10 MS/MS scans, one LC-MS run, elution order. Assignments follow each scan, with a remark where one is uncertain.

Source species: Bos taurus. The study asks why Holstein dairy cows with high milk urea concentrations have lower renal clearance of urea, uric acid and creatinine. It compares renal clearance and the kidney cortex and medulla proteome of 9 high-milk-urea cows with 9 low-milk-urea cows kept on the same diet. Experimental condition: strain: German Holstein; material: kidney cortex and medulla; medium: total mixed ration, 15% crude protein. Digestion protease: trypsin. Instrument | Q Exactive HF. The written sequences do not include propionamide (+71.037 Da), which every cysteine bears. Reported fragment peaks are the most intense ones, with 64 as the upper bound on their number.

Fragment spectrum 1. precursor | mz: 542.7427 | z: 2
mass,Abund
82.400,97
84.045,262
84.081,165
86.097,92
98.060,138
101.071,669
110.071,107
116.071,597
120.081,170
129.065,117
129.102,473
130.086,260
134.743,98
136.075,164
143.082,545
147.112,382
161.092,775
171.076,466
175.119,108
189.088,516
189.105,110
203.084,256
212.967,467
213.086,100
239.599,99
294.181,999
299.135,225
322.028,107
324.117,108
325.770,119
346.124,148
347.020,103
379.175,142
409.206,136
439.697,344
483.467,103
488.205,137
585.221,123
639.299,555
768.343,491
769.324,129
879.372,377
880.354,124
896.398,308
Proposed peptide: STQESE(me)DFK
Est. probability: 85%
PTMs: methylation on E6 | Explained intensity: 64% | Protein match: Acyl-coenzyme A thioesterase THEM4 (THEM4, A1A4L1) | Organism: Bos taurus | Order taken from the database: S1-T2, S5-E6
Matched peaks: y2 = 294.181 | a2 = 161.092 | Imm-Q = 101.071 | y5 = 639.299 | b2 = 189.088 | y6 = 768.343 | y1-H2O = 129.102 | b2-H2O = 171.076 | y1 = 147.112 | y7-NH3 = 879.372 | y7-H2O^2 = 439.697 | y7 = 896.398 | Imm-E-H2O = 84.045 | y1-NH3 = 130.086 | b3-H2O = 299.135 | Imm-F = 120.081 | Imm-K-NH3 = 84.081 | internal SE(me)D = 346.124 | y3 = 409.206

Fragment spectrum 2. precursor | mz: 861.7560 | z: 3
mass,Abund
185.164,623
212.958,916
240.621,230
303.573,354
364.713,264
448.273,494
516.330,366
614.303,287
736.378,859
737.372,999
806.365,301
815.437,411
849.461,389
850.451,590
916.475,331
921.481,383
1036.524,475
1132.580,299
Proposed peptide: VLFRPSDTTNSSNQDALSSN(deam)TSLK
Est. probability: 85%
PTMs: deamidation on N20 | Explained intensity: 55% | Order taken from the database: V1-R4, P5-D7, T9-Q14, S18-N20, T21-K24
Matched peaks: y7 = 737.372 | a2 = 185.164 | y8 = 850.451 | y4 = 448.273 | y10 = 1036.524 | b7 = 815.437 | y9 = 921.481 | b4 = 516.330 | b8 = 916.475

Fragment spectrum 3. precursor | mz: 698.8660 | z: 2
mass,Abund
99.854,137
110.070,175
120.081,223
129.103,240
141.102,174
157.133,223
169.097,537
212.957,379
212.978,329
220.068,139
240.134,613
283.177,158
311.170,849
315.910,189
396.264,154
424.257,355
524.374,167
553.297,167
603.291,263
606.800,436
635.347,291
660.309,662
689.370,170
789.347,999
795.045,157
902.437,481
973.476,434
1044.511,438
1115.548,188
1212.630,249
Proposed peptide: ALPAAAIEGPAYN(-nh3)R
Est. probability: 70%
Matched peaks: y7 = 789.347 | internal PAAA = 311.170 | y6 = 660.309 | internal PAA = 240.134 | internal PA = 169.097 | y8 = 902.437 | y10 = 1044.511 | y12^2 = 606.800 | y9 = 973.476 | b5 = 424.257 | y5 = 603.291 | a2 = 157.133 | y11 = 1115.548 | internal PA-CO = 141.102 | internal PAAAIE = 553.297

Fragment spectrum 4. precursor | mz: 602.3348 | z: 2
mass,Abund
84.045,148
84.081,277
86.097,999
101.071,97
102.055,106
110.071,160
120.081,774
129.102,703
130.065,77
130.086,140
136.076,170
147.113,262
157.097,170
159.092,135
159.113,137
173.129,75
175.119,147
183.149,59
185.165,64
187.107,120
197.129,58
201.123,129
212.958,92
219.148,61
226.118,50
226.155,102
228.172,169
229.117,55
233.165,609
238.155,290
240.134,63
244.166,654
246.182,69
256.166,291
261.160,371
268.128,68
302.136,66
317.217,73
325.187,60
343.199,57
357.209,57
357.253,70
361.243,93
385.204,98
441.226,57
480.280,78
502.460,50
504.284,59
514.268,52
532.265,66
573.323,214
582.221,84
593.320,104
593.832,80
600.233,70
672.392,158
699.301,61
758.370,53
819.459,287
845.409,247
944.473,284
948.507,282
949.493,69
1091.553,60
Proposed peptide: (fo)-KVEFVSELPK
Est. probability: 85%
Alternatives: K(fo)VEFVSELPK, 5%
The peaks do not settle the modification site.
PTMs: formylation on the N-terminus | Explained intensity: 63% | Protein match: Acyl-coenzyme A synthetase ACSM1, mitochondrial (ACSM1, Q9BEA2) | Organism: Bos taurus | Order taken from the database: S6-E7
Matched peaks for the leading candidate: Imm-L/I = 86.097 | Imm-F = 120.081 | a1 = 129.102 | y2 = 244.166 | b2 = 256.166 | b2-H2O = 238.155 | y7 = 819.459 | y8 = 948.507 | Imm-K-NH3 = 84.081 | y1 = 147.113 | y5 = 573.323 | b1 = 157.097 | a2 = 228.172 | y6 = 672.392 | Imm-E-H2O = 84.045 | y1-NH3 = 130.086 | internal VS-CO = 159.113 | internal VE-CO = 201.123 | internal VS = 187.107 | Imm-E = 102.055 | precursor-H2O^2 = 593.320 | y2-H2O = 226.155 | b3 = 385.204 | precursor-NH3^2 = 593.832 | y3 = 357.253 | a3 = 357.209 | internal VE = 229.117 | b4-H2O = 514.268

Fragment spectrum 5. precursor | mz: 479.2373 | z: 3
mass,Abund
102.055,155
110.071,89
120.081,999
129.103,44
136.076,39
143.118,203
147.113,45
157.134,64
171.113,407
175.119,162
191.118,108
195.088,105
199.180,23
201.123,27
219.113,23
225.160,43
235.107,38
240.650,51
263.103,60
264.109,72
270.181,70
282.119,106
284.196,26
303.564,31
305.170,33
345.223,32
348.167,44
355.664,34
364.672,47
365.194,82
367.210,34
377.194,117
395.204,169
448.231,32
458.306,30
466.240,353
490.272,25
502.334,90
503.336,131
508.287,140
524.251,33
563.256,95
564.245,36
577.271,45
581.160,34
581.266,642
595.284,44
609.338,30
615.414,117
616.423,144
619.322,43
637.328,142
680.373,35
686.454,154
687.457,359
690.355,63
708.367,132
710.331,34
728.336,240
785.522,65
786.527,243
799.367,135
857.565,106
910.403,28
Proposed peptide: GHSLIEAFDTW(kyn)R
Est. probability: 90%
PTMs: oxidation to kynurenine on W11 | Explained intensity: 63% | Protein match: Dihydropyrimidinase (DPYS, E1BFN6) | Organism: Bos taurus | Order taken from the database: G1-H2
Matched peaks: Imm-F = 120.081 | y4 = 581.266 | y3 = 466.240 | y5 = 728.336 | b4 = 395.204 | y1 = 175.119 | Imm-E = 102.055 | b6 = 637.328 | b5 = 508.287 | y6 = 799.367 | b7 = 708.367 | b4-H2O = 377.194 | internal AF-CO = 191.118 | b3 = 282.119 | b2 = 195.088 | y4-H2O = 563.256 | Imm-H = 110.071 | y2 = 365.194 | b3-H2O = 264.109 | b7-H2O = 690.355 | internal FD = 263.103 | y5^2 = 364.672 | y2-NH3 = 348.167 | b6-H2O = 619.322 | internal FD-CO = 235.107 | y4-NH3 = 564.245 | a7 = 680.373 | y5-H2O = 710.331 | y5-H2O^2 = 355.664 | a4 = 367.210 | y3-H2O = 448.231 | a6 = 609.338 | y7-H2O = 910.403 | internal SL = 201.123 | b5-H2O = 490.272 | internal AF = 219.113

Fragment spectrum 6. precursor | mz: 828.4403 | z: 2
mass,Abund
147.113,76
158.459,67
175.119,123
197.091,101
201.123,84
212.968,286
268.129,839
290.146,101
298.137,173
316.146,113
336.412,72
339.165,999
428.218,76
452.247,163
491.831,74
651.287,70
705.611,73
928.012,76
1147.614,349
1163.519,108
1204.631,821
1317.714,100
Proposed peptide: (fo)-APAAIGPYSQAVLVDR
Est. probability: 40%
Matched peaks: b4 = 339.165 | b3 = 268.129 | y11 = 1204.631 | y10 = 1147.614 | b5 = 452.247 | y1 = 175.119 | b2 = 197.091 | y2 = 290.146 | y12 = 1317.714

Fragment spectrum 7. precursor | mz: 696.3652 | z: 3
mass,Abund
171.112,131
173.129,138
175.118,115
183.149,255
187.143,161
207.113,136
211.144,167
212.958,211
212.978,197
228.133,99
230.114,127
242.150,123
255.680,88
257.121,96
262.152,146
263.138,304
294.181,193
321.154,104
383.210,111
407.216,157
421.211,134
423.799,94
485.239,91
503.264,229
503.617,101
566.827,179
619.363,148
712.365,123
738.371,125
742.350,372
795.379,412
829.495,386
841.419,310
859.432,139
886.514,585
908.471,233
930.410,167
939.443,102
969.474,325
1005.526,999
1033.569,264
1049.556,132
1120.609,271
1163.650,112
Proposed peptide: LSHN(deam)AAFVQLPIGLESDFK
Est. probability: 70%
Matched peaks: y9 = 1005.526 | y7 = 795.379 | b7 = 742.350 | b9 = 969.474 | b8 = 841.419 | y8 = 908.471 | y9^2 = 503.264 | y2 = 294.181 | a2 = 173.129 | b8^2 = 421.211 | y6 = 738.371 | b9^2 = 485.239

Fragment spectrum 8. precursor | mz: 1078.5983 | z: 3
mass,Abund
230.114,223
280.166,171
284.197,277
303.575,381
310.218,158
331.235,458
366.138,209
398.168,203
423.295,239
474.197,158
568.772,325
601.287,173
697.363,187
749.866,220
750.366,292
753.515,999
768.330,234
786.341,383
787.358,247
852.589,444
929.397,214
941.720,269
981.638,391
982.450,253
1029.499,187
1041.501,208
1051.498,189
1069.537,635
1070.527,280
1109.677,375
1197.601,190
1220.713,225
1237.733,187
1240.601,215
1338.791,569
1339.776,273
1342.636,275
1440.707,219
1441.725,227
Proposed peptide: ALVPGQDCLTPVTAVNMLTQQEVPVIILAK selected as M+1
Est. probability: 85%
PTMs: only the fixed ones | Explained intensity: 46% | Protein match: leucine--tRNA ligase (LARS2, E1B768) | Organism: Bos taurus | Order taken from the database: A1-V3, P4-T10, P11-L18, P24-I27, L28-K30
Matched peaks: y7 = 753.515 | b10 = 1069.537 | y12 = 1338.791 | y3 = 331.235 | y8 = 852.589 | y9 = 981.638 | y10 = 1109.677 | b3 = 284.197 | internal PVII = 423.295 | y11-NH3 = 1220.713 | internal TQ = 230.114 | internal PGQD = 398.168 | y11 = 1237.733

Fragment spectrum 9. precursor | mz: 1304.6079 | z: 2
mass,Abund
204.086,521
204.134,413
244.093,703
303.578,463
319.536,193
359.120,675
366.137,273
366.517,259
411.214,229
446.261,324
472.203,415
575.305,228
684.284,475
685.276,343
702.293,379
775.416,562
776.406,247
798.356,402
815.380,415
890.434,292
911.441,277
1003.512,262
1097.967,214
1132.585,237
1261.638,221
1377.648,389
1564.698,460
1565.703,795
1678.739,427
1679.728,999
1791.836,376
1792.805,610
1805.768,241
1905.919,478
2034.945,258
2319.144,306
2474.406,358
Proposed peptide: NEDLTELLN(deam)GMDEELDSLEELGK selected as M+1
Est. probability: 45%
Alternatives: NEDLTELLNGMDEELDSLEELGK selected as M+2, 45%
A deamidated peptide is hard to tell from a heavier isotope of the unmodified one.
Protein match: Ankyrin 3 (ANK3, A0AAA9RXF1) | Organism: Bos taurus
Matched peaks for the leading candidate: y15 = 1679.728 | y14 isotope = 1565.703 | b2 = 244.093 | b3 = 359.120 | y16 = 1792.805 | y7 = 775.416 | y17 = 1905.919 | b6-H2O = 684.284 | y14 = 1564.698 | b4 = 472.203 | b7 = 815.380 | y2 = 204.134 | b7-NH3 = 798.356 | b6 = 702.293 | b6-NH3 = 685.276 | y4 = 446.261 | y8 = 890.434 | b8-NH3 = 911.441 | y9 = 1003.512 | y18 = 2034.945 | y10 = 1132.585 | y5 = 575.305 | y11 = 1261.638

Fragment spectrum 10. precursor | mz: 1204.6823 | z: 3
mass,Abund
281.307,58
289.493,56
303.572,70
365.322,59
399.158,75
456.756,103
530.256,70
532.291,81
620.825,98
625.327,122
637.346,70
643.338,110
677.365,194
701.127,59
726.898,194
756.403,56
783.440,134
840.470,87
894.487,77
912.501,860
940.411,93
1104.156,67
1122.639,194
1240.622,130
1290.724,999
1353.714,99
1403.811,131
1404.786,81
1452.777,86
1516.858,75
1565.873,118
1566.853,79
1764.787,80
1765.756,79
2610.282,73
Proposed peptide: QLAEGLTADDLLLVLISGGGSALLPAPIPPVTLEEK selected as M+1
Est. probability: 60%
Matched peaks: y12 = 1290.724 | y8 = 912.501 | y10 = 1122.639 | y13 = 1403.811 | b12 = 1240.622 | b15 = 1565.873 | y8^2 = 456.756 | b13 = 1353.714 | b14 = 1452.777 | y8-H2O = 894.487 | y12-NH3^2 = 637.346